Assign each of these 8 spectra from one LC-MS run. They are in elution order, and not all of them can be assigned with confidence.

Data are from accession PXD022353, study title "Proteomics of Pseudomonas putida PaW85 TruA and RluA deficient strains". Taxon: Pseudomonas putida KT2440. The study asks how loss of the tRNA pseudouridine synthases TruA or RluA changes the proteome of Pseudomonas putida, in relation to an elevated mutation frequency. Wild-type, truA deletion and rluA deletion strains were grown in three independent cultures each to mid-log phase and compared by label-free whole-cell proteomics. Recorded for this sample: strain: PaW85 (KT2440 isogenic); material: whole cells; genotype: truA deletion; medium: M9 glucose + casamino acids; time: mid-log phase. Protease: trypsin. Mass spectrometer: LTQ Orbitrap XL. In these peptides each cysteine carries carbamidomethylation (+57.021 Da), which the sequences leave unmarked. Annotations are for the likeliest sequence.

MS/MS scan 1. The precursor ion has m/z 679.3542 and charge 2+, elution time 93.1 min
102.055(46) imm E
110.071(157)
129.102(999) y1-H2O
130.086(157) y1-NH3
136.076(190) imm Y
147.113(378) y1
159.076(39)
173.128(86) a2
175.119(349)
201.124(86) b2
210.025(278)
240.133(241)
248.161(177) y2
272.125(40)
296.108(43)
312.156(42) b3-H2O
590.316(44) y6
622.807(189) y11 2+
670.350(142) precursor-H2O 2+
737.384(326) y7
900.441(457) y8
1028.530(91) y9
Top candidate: LSEKYFGADVTK
Probability: 0.99
Calculated monoisotopic mass: 1356.6925 Da

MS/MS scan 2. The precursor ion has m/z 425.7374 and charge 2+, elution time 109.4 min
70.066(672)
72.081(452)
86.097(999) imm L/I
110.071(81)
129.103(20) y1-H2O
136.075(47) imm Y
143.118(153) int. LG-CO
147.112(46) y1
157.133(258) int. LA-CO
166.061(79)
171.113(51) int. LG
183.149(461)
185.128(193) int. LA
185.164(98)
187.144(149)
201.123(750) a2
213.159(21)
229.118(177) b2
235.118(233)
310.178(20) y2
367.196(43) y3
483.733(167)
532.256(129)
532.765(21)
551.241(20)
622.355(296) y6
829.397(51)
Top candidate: DLAALGYK
Probability: 0.95
Calculated monoisotopic mass: 849.4596 Da

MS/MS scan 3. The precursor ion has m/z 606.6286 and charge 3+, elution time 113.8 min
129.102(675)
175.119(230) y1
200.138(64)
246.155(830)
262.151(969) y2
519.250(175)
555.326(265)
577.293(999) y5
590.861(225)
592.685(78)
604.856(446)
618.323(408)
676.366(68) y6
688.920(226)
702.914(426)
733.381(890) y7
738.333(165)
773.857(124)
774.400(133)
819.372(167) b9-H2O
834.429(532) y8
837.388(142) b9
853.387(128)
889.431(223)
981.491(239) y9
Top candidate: GQHIGGDATFTGVSIDSR
Probability: 0.90
Calculated monoisotopic mass: 1816.8704 Da

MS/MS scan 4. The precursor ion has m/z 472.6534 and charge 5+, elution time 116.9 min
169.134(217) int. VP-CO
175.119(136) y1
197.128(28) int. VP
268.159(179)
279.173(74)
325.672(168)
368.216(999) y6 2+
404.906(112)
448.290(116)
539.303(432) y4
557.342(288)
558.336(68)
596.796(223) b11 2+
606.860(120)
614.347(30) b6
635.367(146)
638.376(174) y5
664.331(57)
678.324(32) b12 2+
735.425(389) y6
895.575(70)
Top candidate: KVADTVKYDGDYVAVPVNIHR
Probability: 0.90
Calculated monoisotopic mass: 2358.2332 Da

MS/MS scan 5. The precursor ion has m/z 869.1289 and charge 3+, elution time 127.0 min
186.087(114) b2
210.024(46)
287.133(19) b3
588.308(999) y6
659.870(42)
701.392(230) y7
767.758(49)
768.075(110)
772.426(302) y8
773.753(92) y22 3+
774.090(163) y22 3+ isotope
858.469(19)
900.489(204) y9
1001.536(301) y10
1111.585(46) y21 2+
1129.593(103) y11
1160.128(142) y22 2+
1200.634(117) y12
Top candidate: GQTPPMVLKEPQVAQTQAIPASTGR
Probability: 0.90
Calculated monoisotopic mass: 2604.3694 Da

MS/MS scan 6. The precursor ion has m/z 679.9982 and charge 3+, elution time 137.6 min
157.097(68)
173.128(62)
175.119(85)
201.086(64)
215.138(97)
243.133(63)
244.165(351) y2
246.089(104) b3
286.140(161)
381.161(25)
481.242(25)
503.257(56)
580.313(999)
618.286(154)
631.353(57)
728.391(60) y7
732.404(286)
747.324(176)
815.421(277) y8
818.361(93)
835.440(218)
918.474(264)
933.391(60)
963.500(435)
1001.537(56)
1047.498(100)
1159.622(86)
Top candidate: GGMYPETSTISVSGNDVVPK
Probability: 0.90
Calculated monoisotopic mass: 2036.9725 Da
Probable second peptide in the scan: EIANAYSELNDAEDQAER, charge 3, m/z 679.97; its peaks: y1 175.119, b2 243.133, y4 503.257, y5 618.286, y6 747.324, y7 818.361, y8 933.391

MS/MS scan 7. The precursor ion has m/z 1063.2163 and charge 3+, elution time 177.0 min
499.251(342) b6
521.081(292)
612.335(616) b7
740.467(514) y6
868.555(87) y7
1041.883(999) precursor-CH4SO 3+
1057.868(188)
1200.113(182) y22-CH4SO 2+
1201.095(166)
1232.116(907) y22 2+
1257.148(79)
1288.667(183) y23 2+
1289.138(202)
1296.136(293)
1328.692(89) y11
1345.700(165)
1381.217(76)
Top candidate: AGDIAALIGM(+15.99)KDVTTGDTLCNADKPIILER
Probability: 0.60
Could also be: other (prob. 0.40)

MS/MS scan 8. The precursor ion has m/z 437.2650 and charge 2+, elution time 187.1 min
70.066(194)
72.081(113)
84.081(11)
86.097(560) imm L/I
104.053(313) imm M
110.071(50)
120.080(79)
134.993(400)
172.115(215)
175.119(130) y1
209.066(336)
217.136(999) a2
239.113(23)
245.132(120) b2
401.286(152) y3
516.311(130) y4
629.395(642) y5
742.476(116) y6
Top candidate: MILDLLR
Probability: 0.50
Could also be: MIIDLLR (prob. 0.50)